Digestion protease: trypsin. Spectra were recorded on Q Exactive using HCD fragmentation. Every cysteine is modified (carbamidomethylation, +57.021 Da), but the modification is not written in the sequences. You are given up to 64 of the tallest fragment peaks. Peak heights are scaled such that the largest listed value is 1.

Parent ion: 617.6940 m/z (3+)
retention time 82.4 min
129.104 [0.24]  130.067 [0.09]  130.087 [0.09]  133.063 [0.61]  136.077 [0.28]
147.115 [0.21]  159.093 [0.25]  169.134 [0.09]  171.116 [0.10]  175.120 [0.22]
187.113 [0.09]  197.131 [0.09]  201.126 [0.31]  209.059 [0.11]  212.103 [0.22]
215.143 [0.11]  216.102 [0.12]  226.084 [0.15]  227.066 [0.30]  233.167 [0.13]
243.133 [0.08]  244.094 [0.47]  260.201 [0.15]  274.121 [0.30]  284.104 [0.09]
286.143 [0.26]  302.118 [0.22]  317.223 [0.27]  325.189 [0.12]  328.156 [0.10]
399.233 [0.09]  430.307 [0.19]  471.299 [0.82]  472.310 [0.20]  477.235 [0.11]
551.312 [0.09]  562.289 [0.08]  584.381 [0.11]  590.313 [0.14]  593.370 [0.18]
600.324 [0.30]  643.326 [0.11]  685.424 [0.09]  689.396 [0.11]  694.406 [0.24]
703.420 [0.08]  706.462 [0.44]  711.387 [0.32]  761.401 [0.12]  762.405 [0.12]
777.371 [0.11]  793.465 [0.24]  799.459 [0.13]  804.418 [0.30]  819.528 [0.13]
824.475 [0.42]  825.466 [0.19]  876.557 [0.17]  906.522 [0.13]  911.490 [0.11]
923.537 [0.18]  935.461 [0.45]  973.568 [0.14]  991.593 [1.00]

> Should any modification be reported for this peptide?
No, none to report.

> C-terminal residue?
Lysine (K).

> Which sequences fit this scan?
FILHEALVENTIPNIK
Estimated probability: 99%

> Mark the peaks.
y1 (147.12); y2 (260.20); y4 (471.30); y5 (584.38); y6 (685.42); y7 (799.46); b6 (711.39); b7 (824.48); b8 (923.54); y1-18 (129.10); y1-17 (130.09); y8-17 (911.49); a2 (233.17); internal IPN (325.19)

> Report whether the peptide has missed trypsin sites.
Missed sites: 0.

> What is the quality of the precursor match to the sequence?
m/z (calc) = 617.6840; error = +16.2 ppm.

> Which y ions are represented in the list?
y1, y2, y4, y5, y6 and y7.

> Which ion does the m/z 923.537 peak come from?
Peak m/z 923.537 -> b8: the first 8 residues (FILHEALV), charge 1+.